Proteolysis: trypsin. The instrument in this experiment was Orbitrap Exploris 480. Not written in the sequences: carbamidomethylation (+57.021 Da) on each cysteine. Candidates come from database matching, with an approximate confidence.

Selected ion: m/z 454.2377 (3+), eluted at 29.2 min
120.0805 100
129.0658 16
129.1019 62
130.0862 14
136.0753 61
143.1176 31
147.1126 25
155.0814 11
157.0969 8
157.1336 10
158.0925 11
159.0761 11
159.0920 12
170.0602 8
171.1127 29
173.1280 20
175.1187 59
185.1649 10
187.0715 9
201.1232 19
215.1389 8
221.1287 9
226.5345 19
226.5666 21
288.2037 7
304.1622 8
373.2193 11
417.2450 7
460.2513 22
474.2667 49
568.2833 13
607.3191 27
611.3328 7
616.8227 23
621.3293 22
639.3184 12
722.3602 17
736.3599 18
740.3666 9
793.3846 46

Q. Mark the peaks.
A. 175.1187 y1, 304.1622 y2, 417.2450 y3, 474.2667 y4, 621.3293 y5, 616.8227 y11++, 129.0658 b2, 568.2833 b6, 639.3184 b7, 740.3666 b8, 722.3602 b8-H2O, 158.0925 a3, 120.0805 immonium F

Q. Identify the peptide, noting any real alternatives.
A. GAGRPEATFGIER
Confidence: almost certain

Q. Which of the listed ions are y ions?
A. y1, y2, y3, y4, y5 and y11.

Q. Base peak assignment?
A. The peak at m/z 120.0805 comes from immonium F, that is, the immonium ion of phenylalanine.

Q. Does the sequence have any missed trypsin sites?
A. None.

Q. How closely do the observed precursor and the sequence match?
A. The calculated m/z is 454.2371, so the error is +1.3 ppm.